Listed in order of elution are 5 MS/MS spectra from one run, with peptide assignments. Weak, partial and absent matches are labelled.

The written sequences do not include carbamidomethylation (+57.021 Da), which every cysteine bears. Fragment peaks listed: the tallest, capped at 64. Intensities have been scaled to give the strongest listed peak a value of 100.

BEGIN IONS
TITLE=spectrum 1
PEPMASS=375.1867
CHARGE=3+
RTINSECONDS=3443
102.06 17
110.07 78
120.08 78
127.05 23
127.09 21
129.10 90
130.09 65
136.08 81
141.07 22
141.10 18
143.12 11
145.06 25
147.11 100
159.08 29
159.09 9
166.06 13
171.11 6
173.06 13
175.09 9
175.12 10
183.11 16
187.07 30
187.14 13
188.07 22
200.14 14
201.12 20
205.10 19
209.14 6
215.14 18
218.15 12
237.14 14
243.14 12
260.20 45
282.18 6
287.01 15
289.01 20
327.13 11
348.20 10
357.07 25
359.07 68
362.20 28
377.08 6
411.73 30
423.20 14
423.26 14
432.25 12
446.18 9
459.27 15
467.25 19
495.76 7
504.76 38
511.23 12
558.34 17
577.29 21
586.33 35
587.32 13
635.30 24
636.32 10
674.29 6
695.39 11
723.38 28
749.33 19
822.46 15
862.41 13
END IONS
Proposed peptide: N(deam)GEVHYYLK
Estimated probability: 99%
Modified residues: deamidation on N1; Formula: C52H74N12O16; Share of listed intensity explained: 54%; Bonds covered: 8 of 8; Residues whose order the peaks leave open: none
What each peak is: immonium E 102.06; immonium H 110.07; y1-H2O+ 129.10; y1-NH3+ 130.09; immonium Y 136.08; a2+ 145.06; y1+ 147.11; GE-CO internal 159.08; b2+ 173.06; GE internal 187.07; VH-CO internal 209.14; VH internal 237.14; y2+ 260.20; YY internal 327.13; y5++ 362.20; y6++ 411.73; GEVH internal 423.20; y3+ 423.26; y7-H2O++ 467.25; y8-H2O++ 495.76; y8++ 504.76; y4+ 586.33; y5+ 723.38; y6+ 822.46

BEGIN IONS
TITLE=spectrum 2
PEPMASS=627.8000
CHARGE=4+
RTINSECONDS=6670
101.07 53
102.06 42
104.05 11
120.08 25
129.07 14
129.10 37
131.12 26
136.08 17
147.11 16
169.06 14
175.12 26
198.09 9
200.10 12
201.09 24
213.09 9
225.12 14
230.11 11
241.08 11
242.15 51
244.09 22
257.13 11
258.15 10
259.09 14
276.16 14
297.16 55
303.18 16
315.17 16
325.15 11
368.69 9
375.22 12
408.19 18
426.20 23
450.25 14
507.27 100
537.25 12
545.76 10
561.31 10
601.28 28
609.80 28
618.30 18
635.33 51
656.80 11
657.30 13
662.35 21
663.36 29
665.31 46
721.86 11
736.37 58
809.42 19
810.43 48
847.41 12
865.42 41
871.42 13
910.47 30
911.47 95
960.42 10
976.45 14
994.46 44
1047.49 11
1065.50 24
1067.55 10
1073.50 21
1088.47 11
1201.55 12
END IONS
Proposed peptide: LQEDKEQMAQQLAEETQGFQR via the M+1 peak
Estimated probability: 75%
Other possibilities: LQEDKEQMAQQ(deam)LAEETQGFQR, probability 15%
Either deamidation, or the instrument picked a heavier isotope.
What each peak is for the leading candidate: immonium Q 101.07; immonium E 102.06; immonium M 104.05; immonium F 120.08; y1+ 175.12; AQ internal 200.10; AE internal 201.09; b2-NH3+ 225.12; TQ internal 230.11; EE-H2O internal 241.08; b2+ 242.15; QQ internal 257.13; KE internal 258.15; EE internal 259.09; y2+ 303.18; y6++ 368.69; y3+ 450.25; y4+ 507.27; b9++ 537.25; b10++ 601.28; y5-NH3+ 618.30; y5+ 635.33; b11-NH3++ 656.80; b11-NH3++ isotope 657.30; b11++ 665.31; b12++ 721.86; y6+ 736.37; y7-H2O+ 847.41; y7+ 865.42; b7+ 871.42; y8-H2O+ 976.45; y8+ 994.46; y9-H2O+ 1047.49; y9+ 1065.50; b9+ 1073.50; b10+ 1201.55

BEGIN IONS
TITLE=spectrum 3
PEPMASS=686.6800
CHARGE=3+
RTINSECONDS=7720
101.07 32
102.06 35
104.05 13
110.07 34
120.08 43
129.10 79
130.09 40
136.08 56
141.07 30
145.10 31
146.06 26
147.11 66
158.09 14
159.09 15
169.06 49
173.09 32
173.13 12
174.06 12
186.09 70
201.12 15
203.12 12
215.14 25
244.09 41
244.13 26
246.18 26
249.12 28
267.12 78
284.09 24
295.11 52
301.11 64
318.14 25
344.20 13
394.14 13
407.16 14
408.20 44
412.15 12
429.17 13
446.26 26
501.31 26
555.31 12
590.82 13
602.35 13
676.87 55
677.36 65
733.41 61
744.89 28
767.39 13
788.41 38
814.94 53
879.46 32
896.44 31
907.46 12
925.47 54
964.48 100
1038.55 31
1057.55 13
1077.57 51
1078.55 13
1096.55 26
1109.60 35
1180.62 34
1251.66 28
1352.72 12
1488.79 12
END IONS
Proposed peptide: ANDQ(deam)YLTAAALHNLDEAVK
Estimated probability: 75%
Other possibilities: ANDQYLTAAALHNLDEAVK via the M+1 peak, probability 20%
Either deamidation, or the instrument picked a heavier isotope.
What each peak is for the leading candidate: immonium E 102.06; immonium H 110.07; y1-H2O+ 129.10; y1-NH3+ 130.09; immonium Y 136.08; TA-CO internal 145.10; y1+ 147.11; a2+ 158.09; b2-NH3+ 169.06; TA internal 173.09; b2+ 186.09; LT internal 215.14; TAA internal 244.13; y2+ 246.18; b3-NH3+ 284.09; b3+ 301.11; b4-H2O+ 412.15; y4+ 446.26; y10++ 555.31; y11++ 590.82; y13++ 676.87; y13++ isotope 677.36; y14++ 733.41; y7+ 788.41; y15++ 814.94; y16++ 879.46; y8-H2O+ 907.46; y8+ 925.47; y9+ 1038.55; y10+ 1109.60; y11+ 1180.62; y12+ 1251.66; y13+ 1352.72

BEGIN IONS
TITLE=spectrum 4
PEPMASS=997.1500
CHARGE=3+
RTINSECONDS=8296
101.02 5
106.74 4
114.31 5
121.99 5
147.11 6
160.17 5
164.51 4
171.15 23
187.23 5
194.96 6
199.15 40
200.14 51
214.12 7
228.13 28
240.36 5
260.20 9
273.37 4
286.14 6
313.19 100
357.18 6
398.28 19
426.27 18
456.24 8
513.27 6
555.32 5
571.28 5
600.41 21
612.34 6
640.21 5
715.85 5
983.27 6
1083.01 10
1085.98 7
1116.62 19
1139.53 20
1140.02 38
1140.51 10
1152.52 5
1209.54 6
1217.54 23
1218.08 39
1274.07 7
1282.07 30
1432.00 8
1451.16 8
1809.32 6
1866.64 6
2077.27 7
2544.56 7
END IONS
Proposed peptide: VVNIEGVDSNMCCGTHVSNLSDLQVIK via the M+1 peak
Estimated probability: 90%
Modified residues: only the fixed ones; Formula: C123H206N36O44S3; Share of listed intensity explained: 65%; Bonds covered: 10 of 26; Residues whose order the peaks leave open: D8-V17, S18-D22, L23-V25
What each peak is: y1+ 147.11; a2+ 171.15; b2+ 199.15; NI-CO internal 200.14; VN internal 214.12; NI internal 228.13; y2+ 260.20; EGV internal 286.14; b3+ 313.19; NIE internal 357.18; a4+ 398.28; b4+ 426.27; VNIE internal 456.24; b5+ 555.32; y5+ 600.41; b6+ 612.34; y10+ 1116.62; y20++ 1139.53; y22++ 1217.54; y23++ 1282.07

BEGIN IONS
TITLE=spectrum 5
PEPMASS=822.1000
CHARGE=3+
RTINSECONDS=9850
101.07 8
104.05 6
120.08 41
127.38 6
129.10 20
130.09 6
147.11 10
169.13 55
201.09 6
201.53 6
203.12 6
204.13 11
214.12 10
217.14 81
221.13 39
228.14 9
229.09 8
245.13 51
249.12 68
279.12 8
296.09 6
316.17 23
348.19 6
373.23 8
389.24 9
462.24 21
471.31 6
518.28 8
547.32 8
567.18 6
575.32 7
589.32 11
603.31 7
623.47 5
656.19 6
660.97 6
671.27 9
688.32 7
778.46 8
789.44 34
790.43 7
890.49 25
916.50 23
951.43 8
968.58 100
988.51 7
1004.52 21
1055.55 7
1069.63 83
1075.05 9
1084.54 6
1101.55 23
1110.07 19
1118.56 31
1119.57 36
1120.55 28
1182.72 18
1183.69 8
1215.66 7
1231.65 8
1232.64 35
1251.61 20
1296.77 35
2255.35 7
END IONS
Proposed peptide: LMASTQPFKDIINNTSLAELEK via the M+1 peak
Estimated probability: 90%
Modified residues: none; Formula: C108H179N27O36S; Share of listed intensity explained: 46%; Bonds covered: 12 of 21; Residues whose order the peaks leave open: L1-M2, S4-Q6, P7-K9, D10-I11, S16-L17, L20-E21
What each peak is: immonium Q 101.07; immonium M 104.05; immonium F 120.08; y1-H2O+ 129.10; y1-NH3+ 130.09; y1+ 147.11; AE internal 201.09; a2+ 217.14; IN internal 228.14; NN internal 229.09; b2+ 245.13; b3+ 316.17; PFK internal 373.23; y3+ 389.24; y4+ 518.28; y5+ 589.32; y7+ 789.44; y8+ 890.49; y16++ 916.50; b9+ 1004.52; b10-H2O+ 1101.55; y20++ 1110.07; y10+ 1118.56; y10+ isotope 1119.57; y11+ 1231.65; b11+ 1232.64

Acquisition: The sample was sourced from Homo sapiens. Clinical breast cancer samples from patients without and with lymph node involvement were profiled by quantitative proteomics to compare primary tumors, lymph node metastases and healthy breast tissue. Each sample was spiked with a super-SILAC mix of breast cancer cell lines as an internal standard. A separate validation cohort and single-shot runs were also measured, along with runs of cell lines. Sample conditions: strain: HMEC; material: cell line. enzyme=trypsin. Fragmentation technique: HCD.